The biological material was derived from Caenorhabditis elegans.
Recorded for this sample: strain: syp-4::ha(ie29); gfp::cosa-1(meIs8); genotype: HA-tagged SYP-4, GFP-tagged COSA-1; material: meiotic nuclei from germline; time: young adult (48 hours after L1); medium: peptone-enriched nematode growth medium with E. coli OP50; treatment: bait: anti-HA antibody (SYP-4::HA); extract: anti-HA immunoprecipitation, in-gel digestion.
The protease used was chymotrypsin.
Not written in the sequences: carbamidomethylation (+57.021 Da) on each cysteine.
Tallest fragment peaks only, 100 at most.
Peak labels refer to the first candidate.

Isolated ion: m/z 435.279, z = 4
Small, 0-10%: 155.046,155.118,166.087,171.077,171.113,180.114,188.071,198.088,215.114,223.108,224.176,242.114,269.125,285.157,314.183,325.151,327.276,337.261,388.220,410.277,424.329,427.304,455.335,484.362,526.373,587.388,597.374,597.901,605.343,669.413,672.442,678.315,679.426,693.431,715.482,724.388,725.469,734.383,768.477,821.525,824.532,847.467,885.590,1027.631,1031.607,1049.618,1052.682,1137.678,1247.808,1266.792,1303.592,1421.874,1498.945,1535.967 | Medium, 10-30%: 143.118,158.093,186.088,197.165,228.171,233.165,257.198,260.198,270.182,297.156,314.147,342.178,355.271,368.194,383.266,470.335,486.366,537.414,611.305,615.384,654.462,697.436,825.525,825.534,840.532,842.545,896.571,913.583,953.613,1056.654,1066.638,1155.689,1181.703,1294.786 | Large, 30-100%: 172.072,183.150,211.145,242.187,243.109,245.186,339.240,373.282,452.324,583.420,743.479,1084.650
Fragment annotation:
y2: 245.186
y3: 373.282
y4: 486.366
y5: 583.420
y6: 654.462
y8: 842.545
b3: 243.109
b4: 314.147
b7: 669.413
b8: 768.477
b9: 896.571
b11: 1084.650
b12: 1155.689
y3-H2O: 355.271
y8-H2O: 824.532
y9-NH3: 953.613
y10-NH3: 1052.682
y16-NH3++: 825.525
b11-H2O: 1066.638
b12-H2O: 1137.678
a3: 215.114
a11: 1056.654
int. NAV: 285.157
int. PIK: 339.240
int. GNAV: 342.178
int. KSTA: 388.220
int. APIK: 410.277
int. AVKK: 427.304
int. PIKL: 452.324
int. VKKV: 455.335
int. KKVK: 484.362
First choice: AGNAVKKVKSTAPIKLL (prob. 99%)
Mods: none
Formula: C79H144N22O21
Calculated monoisotopic mass: 1737.0876 Da
Backbone bonds with an ion: 10 of 16
Protein match: Probable electron transfer flavoprotein subunit alpha, mitochondrial (F27D4.1, Q93615)
Location: 151-167
Species: Caenorhabditis elegans
Observed mass: 1737.087 Da